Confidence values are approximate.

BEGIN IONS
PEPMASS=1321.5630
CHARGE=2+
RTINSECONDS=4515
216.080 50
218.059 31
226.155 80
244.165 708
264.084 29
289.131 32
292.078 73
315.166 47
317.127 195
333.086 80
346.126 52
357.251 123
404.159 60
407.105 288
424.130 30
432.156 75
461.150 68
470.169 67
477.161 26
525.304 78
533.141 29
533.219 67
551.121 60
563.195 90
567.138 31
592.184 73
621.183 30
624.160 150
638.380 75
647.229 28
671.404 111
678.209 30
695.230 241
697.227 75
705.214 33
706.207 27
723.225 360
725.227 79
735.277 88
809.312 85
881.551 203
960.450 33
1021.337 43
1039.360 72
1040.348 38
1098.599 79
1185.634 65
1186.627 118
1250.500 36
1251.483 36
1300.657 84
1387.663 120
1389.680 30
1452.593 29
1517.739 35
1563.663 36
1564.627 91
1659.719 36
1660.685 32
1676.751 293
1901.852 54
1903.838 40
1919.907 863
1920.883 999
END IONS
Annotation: y2 = 244.165 | y3 = 357.251 | y6 = 671.404 | y8 = 881.551 | y10 = 1098.599 | y11 = 1185.634 | y12 = 1300.657 | y17 = 1919.907 | y17 2+ = 960.450 | b2 = 292.078 | b3 = 407.105 | b4 = 567.138 | b5 = 624.160 | b6 = 723.225 | y2-H2O = 226.155 | b6-H2O = 705.214 | a2 = 264.084 | a6 = 695.230 | int(C[Carbamidomethyl]G) = 218.059 | int(ISN) = 315.166 | int(C[Carbamidomethyl]GV) = 317.127 | int(DC[Carbamidomethyl]G) = 333.086 | int(DC[Carbamidomethyl]GV) = 432.156 | int(PISNI) = 525.304 | int(PFC[Carbamidomethyl]Q) = 533.219 | int(PFC[Carbamidomethyl]QSD) = 735.277
Match: C[Carbamidomethyl]MDC[Carbamidomethyl]GVPFC[Carbamidomethyl]QSDSGC[Carbamidomethyl]PISNIIPK (0.99)
Modifications: carbamidomethylation on C1, carbamidomethylation on C4, carbamidomethylation on C9 and carbamidomethylation on C15
Elemental formula: C108H172N30O37S5
Mass error: +0.4 ppm
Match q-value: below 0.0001
Organism: Sordaria macrospora
Neutral mass: 2641.111 Da
Residues the ladder does not order: C1-M2, P7-S11, G14-C15, P16-I17, S18-I20, P22-K23

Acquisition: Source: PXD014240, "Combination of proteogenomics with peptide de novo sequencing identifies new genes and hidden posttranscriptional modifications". Origin (species): Sordaria macrospora. Sample details: strain: R19027 (wild type); genotype: wild type; genome: PRJNA391581; material: mycelium; time: 7 days; medium: BMM liquid medium; method: trypsin digestion, pH 8. Digest: trypsin.